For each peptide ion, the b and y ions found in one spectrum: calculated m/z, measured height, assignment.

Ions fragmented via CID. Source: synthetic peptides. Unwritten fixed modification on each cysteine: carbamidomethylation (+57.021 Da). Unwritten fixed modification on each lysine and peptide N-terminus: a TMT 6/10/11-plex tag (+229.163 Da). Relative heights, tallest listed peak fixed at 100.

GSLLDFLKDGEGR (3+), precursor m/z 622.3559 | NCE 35
232.140;18 y2
374.224;2 b2
418.204;45 y4
445.748;1 y6++
487.308;5 b3
502.290;1 y7++
533.231;3 y5
575.825;100 y8++
600.392;5 b4
633.338;1 y9++
666.918;11 b8++
689.880;2 y10++
715.419;59 b5
724.432;89 b9++
746.422;2 y11++
752.942;5 b10++
789.938;2 y12++
817.464;53 b11++
845.974;13 b12++
862.487;3 b6
975.571;2 b7

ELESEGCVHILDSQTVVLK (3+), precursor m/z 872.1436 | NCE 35
359.213;3 b1
376.276;48 y1
472.297;7 b2
489.360;31 y2
588.428;41 y3
601.339;10 b3
616.377;7 y9++
635.800;100 b9++
672.919;3 y10++
687.497;31 y4
688.371;17 b4
692.342;62 b10++
741.448;24 y11++
748.884;41 b11++
788.544;38 y5
790.982;14 y12++
806.398;72 b12++
817.414;17 b5
849.914;7 b13++
899.508;38 y14++
913.943;17 b14++
916.603;14 y6
964.467;28 b15++
1003.635;28 y7
1007.546;10 y16++
1014.001;21 b16++
1034.466;14 b7
1063.536;52 b17++
1072.067;7 y17++
1118.662;28 y8
1120.078;34 b18++
1128.609;7 y18++
1133.535;31 b8
1231.746;38 y9
1270.594;7 b9
1344.830;10 y10
1383.678;3 b10

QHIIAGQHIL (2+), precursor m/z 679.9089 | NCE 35
358.229;1 b1
382.245;3 y3
489.290;7 b7++
495.288;2 b2
557.820;100 b8++
567.325;3 y5
608.372;6 b3
614.362;79 b9++
638.362;4 y6
721.456;7 b4
751.446;3 y7
792.493;7 b5
849.514;2 b6
977.573;16 b7
1001.589;1 y9